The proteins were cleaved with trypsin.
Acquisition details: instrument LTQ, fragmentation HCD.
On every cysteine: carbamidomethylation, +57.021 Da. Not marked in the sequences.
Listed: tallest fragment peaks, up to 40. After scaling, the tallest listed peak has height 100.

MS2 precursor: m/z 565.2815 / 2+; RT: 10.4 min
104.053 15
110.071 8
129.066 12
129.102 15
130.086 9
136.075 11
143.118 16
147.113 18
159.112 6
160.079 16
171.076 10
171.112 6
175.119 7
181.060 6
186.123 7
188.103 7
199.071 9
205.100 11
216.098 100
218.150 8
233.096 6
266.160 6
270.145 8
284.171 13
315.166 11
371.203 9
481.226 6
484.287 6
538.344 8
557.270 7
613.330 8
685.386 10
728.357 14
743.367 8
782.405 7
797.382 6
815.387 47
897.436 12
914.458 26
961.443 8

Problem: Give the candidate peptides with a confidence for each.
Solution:
* TNVSDELSHK (confidence 0.90)

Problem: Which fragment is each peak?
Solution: imm. H 110.071, y1-H2O 129.102, y1-NH3 130.086, y1 147.113, a2 188.103, b2-NH3 199.071, b2 216.098, y2-H2O 266.160, y2 284.171, b3 315.166, y3 371.203, y4 484.287, y5 613.330, y6 728.357, y7-H2O 797.382, y7 815.387, y8-NH3 897.436, y8 914.458

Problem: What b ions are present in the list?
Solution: b2 and b3.